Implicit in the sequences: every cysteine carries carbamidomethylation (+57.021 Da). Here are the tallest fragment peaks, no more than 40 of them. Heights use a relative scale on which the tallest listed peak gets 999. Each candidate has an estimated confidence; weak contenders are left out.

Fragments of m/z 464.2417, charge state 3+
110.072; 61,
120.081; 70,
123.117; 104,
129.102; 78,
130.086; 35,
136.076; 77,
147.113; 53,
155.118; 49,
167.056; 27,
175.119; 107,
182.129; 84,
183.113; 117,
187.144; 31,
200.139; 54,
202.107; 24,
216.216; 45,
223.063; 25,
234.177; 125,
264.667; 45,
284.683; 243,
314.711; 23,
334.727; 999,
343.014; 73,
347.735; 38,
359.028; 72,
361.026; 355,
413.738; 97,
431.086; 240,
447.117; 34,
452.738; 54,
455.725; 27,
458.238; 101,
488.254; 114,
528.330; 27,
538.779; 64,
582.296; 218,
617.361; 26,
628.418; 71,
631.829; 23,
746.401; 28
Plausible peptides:
* QVSTAMAEEIRR - 0.99
Modified residues: none
Theoretical neutral mass: 1389.7034 Da
Mass error: -0.1 ppm
Intensity explained: 18%
Bond coverage: 6 of 11
Protein match: Mitofusin-2 (Mfn2, Q80U63)
Residues: 429-440
Precursor neutral mass: 1389.703 Da
Ions assigned:
m/z 582.296: y10++
m/z 488.254: y8++
m/z 175.119: y1
m/z 458.238: precursor-H2O+++
m/z 538.779: y9++
m/z 452.738: y7++
m/z 200.139: a2
m/z 631.829: y11++

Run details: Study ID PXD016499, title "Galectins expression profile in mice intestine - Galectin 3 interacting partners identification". Species of origin: Mus musculus. The sample: strain: C57BL/6; material: jejunum enterocytes. The protease used was trypsin. Note that fragmentation was by HCD.